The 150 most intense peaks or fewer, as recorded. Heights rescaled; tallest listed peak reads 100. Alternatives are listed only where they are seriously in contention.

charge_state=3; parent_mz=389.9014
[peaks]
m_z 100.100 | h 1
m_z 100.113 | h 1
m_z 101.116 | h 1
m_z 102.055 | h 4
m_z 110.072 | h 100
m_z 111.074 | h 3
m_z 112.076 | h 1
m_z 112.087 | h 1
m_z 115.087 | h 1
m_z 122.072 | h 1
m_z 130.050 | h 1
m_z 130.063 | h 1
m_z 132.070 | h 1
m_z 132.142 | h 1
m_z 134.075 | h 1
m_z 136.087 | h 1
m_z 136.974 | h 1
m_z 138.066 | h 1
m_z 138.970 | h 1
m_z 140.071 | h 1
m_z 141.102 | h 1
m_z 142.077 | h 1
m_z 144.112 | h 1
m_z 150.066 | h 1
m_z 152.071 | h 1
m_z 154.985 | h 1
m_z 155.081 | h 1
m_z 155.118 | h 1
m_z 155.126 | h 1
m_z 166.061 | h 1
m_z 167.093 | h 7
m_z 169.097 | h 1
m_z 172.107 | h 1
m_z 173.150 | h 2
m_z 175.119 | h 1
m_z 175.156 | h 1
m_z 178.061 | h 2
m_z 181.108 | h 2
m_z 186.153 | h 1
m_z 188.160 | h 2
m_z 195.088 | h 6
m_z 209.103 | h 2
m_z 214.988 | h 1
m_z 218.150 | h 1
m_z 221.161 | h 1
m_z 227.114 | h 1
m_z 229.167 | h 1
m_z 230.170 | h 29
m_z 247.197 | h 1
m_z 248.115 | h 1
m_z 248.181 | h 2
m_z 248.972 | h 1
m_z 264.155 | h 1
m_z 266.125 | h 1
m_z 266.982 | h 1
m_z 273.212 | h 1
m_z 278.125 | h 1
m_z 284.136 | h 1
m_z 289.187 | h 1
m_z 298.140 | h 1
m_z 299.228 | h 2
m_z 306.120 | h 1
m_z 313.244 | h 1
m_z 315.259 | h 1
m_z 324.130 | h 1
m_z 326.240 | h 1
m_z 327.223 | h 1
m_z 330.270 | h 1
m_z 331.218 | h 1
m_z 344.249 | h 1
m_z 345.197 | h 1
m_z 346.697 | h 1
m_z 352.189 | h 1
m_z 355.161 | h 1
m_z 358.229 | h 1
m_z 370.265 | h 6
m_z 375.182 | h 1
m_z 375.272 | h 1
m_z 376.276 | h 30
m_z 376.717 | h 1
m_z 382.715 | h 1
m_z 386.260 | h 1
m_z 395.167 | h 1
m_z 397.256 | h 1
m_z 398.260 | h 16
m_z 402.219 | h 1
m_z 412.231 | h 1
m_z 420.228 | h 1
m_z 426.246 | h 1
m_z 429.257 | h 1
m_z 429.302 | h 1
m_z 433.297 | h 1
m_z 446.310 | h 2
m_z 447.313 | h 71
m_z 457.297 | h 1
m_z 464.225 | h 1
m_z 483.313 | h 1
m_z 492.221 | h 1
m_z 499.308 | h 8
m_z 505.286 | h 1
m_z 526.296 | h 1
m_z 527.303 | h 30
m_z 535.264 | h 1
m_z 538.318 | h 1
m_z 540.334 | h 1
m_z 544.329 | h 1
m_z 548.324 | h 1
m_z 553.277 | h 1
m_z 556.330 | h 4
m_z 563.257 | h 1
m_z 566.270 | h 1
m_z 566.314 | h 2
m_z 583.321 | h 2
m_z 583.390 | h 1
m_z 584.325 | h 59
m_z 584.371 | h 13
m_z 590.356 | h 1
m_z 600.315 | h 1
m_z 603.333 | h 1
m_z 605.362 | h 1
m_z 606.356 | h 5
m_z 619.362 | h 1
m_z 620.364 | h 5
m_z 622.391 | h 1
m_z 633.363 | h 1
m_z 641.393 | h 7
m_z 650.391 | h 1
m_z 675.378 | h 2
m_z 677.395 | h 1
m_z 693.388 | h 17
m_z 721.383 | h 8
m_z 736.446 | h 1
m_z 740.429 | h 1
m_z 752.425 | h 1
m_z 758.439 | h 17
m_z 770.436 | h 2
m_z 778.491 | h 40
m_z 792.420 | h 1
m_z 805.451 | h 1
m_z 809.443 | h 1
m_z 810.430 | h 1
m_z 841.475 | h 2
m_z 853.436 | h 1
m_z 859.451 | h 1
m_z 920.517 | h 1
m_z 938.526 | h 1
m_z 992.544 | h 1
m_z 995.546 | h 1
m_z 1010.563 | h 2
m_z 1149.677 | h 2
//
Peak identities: y1 = 376.276; y2 = 447.313; y3 = 584.371; y4 = 641.393; y5 = 770.436; y6 = 841.475; b1 = 327.223; b2 = 398.260; b3 = 527.303; b4 = 584.325; b5 = 721.383; b6 = 792.420; y2-18 = 429.302; y5-18 = 752.425; y5-18(2+) = 376.717; y6-18(2+) = 412.231; b4-18 = 566.314; b5-18(2+) = 352.189; a1 = 299.228; a2 = 370.265; a3 = 499.308; a4 = 556.330; a5 = 693.388; internal GH-28 = 167.093; internal HA-28 = 181.108; internal GH = 195.088; internal HA = 209.103; internal GHA = 266.125; internal EGH-18 = 306.120; internal EGH = 324.130; internal AEGH = 395.167; imm. E = 102.055; imm. H = 110.072; tag ion = 230.170; imm. H M+1 = 111.074; imm. H M+2 = 112.076
Proposed sequence: (+229.16)-PAEGHAK(+229.16) (confidence 99%)
Modifications: a TMT 6/10/11-plex tag on the N-terminus and a TMT 6/10/11-plex tag on K7; Elemental formula: C46[13C]8H88N12[15N]2O14; Theoretical neutral mass: 1166.6814 Da; Precursor mass error: +0.9 ppm; Intensity explained: 76%; Backbone bonds with an ion: 6 of 6; Species: Staphylococcus aureus; Stretches of unproven order: none

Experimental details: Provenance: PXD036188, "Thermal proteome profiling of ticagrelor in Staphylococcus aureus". Sample source (organism): Staphylococcus aureus. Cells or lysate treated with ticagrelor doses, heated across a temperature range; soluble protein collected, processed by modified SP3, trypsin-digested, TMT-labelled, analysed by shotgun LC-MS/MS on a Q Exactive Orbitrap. Sample details: tmt mix: ticagrelor doses and temperatures (2D thermal proteome profiling). Digestion was done with trypsin. Mass spectrometer: Q Exactive.